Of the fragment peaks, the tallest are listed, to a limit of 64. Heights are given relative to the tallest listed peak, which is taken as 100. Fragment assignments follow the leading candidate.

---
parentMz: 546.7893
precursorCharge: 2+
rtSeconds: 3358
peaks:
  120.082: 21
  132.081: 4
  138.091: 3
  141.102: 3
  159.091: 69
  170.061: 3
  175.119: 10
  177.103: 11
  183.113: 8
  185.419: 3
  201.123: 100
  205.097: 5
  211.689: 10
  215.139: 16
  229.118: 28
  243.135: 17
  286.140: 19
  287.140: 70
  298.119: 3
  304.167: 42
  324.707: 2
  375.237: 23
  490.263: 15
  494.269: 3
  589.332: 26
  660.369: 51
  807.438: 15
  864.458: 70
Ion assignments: 120.082 imm F, 175.119 y1, 177.103 int. GF-CO, 201.123 a2, 205.097 int. GF, 229.118 b2, 286.140 b3, 375.237 y3, 490.263 y4, 589.332 y5, 660.369 y6, 807.438 y7, 864.458 y8
Potential peptides: {"DLGFAVDSIR": 0.99}
Calculated monoisotopic mass: 1091.5611 Da
Share of listed intensity explained: 61%
Bond coverage: 7 of 9
From protein: Transcriptional regulator, MerR family (BruAb1_1992, Q57AP0)
Protein's organism: Brucella abortus
Observed mass: 1091.564 Da
Order taken from the database: D1-L2, S8-I9

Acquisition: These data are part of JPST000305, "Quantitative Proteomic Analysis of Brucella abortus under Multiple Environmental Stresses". The biological source of the sample is Brucella abortus. Recorded for this sample: strain: 104-M; material: cells. Proteolytic enzyme: trypsin. Measurements were performed with Q Exactive as the instrument.